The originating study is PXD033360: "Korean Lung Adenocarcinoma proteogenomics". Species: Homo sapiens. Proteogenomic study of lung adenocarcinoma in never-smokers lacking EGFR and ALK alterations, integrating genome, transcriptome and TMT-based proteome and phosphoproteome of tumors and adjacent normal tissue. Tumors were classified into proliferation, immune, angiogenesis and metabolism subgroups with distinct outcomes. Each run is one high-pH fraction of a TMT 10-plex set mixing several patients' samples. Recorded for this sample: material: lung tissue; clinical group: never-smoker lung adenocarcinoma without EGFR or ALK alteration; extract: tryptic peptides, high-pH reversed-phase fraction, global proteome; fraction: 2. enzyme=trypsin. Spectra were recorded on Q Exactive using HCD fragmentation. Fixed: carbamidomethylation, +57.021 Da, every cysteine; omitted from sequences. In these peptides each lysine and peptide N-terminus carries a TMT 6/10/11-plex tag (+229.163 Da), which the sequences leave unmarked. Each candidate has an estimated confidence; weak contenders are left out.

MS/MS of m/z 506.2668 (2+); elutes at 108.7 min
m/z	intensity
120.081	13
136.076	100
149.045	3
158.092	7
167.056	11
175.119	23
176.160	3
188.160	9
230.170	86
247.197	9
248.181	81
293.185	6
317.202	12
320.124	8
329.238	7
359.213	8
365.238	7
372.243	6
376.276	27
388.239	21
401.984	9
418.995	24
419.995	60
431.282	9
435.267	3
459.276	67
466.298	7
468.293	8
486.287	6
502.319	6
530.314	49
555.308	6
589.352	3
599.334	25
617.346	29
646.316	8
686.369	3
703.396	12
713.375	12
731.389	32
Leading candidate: SAAASNYV
Probability: 98%
Calculated mass: 1010.5236 Da | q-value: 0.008 | Protein match: Claudin-4 (CLDN4, O14493) | Residues the ladder does not order: Y7-V8
Peak labels: {"136.076": "immonium Y", "230.170": "cleaved tag", "317.202": "b1", "388.239": "b2", "431.282": "a3", "459.276": "b3", "502.319": "a4", "530.314": "b4", "589.352": "a5", "599.334": "b5-H2O", "617.346": "b5", "703.396": "a6", "713.375": "b6-H2O", "731.389": "b6"}